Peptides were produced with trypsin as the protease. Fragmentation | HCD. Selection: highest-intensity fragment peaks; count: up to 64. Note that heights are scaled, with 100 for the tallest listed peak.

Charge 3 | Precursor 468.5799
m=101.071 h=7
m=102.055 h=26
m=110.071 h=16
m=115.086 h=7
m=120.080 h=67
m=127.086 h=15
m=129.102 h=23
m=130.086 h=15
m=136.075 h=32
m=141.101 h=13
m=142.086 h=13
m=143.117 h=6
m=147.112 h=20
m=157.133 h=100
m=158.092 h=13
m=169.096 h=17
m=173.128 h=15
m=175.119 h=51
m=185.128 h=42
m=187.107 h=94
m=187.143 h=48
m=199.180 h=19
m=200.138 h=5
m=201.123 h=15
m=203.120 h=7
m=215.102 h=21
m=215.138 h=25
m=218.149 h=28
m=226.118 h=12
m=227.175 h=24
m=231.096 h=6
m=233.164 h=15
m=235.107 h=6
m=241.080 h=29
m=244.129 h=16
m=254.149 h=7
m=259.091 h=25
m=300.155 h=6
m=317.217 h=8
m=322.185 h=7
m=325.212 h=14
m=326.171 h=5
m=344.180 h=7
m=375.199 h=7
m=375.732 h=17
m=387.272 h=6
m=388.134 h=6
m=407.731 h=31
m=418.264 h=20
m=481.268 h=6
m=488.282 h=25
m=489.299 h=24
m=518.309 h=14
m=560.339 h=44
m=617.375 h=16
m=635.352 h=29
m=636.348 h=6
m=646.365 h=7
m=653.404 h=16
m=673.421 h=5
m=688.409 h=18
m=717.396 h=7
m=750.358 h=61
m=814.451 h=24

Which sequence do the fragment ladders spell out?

The precursor at m/z 468.5799, charge 3+, has a neutral mass of 1402.718 Da.

For the y series, read from the C-terminus and start from water plus a proton (19.018):
y1 147.112: +128.094 = K
y2 218.149: +71.037 = A
y3 317.217: +99.068 = V
y4 418.264: +101.047 = T
y5 489.299: +71.035 = A
y6 560.339: +71.040 = A
y7 673.421: +113.082 = L/I
Last y ion to whole peptide (MH+): 730.30 = an open gap

The b series goes from the N-terminus, and its starting value is a proton (1.007):
b2 215.138: +214.131 = a mass that would fit L/I + T
b3 344.180: +129.042 = E

Joining the ladders at b 344.180 and y 673.421: 387.13 = an open gap

The steps fix [gap 214.131]E[gap 387.13]LAATVAK, where a mass stands for residues that they leave open. L = Leu or Ile.

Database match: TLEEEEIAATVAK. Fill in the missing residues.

Gap 214.131 -> TL (214.132)
Gap 387.13 -> EEE (387.128)
Total: 1402.719 Da calculated, 1402.718 Da from the precursor.

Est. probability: 99%
Marked peaks: {"147.112": "y1", "218.149": "y2", "317.217": "y3", "418.264": "y4", "489.299": "y5", "560.339": "y6", "673.421": "y7", "215.138": "b2", "344.180": "b3", "129.102": "y1-H2O", "130.086": "y1-NH3", "200.138": "y2-H2O", "201.123": "y2-NH3", "326.171": "b3-H2O", "187.143": "a2", "102.055": "immonium E"}
Another precursor seems to contribute: ALDFIAER, 2+, precursor 467.75. Ions: y1 175.119, b2 185.128, b3 300.155, y3 375.199, y4 488.282, y5 635.352